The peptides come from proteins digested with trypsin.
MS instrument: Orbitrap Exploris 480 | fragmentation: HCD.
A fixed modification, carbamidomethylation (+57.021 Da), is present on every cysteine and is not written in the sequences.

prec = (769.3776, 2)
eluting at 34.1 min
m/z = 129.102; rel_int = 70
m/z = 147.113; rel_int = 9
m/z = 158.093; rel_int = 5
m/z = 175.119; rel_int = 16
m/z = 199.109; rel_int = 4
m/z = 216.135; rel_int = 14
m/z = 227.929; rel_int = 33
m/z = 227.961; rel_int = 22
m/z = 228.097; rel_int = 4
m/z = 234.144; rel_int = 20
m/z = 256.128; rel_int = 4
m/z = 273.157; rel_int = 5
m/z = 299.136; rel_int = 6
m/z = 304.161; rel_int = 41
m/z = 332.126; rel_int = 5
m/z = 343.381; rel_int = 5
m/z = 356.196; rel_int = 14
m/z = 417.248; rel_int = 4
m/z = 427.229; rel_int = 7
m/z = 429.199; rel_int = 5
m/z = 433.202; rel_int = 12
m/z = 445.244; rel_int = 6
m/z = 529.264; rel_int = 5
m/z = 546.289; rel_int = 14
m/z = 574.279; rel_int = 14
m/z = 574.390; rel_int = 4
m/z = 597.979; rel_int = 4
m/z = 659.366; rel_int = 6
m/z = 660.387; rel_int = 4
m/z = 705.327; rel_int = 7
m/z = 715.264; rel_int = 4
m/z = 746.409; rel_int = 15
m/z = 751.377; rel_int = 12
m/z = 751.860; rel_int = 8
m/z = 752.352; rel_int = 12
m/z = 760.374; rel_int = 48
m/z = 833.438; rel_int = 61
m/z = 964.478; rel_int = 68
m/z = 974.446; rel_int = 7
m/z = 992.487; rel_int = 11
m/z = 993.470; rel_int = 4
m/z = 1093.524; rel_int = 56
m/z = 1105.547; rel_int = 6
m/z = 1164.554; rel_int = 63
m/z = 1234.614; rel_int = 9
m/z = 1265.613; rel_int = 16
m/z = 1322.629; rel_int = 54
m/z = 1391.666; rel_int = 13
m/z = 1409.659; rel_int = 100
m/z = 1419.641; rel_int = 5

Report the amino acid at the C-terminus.
Arginine [R].

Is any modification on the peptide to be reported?
No, none to report.

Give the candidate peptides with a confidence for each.
KSGTAEMSSILEER, highly likely

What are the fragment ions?
y1 at 175.119 | y2 at 304.161 | y3 at 433.202 | y4 at 546.289 | y5 at 659.366 | y6 at 746.409 | y7 at 833.438 | y8 at 964.478 | y9 at 1093.524 | y10 at 1164.554 | y11 at 1265.613 | y12 at 1322.629 | y13 at 1409.659 | b2 at 216.135 | b3 at 273.157 | b5 at 445.244 | b6 at 574.279 | b7 at 705.327 | b10 at 992.487 | b11 at 1105.547 | b12 at 1234.614 | y1-NH3 at 158.093 | y4-NH3 at 529.264 | y13-H2O at 1391.666 | b2-NH3 at 199.109 | b3-NH3 at 256.128 | b4-H2O at 356.196 | b5-H2O at 427.229 | b10-H2O at 974.446 | a5 at 417.248 | parent-H2O++ at 760.374 | int(AEM) at 332.126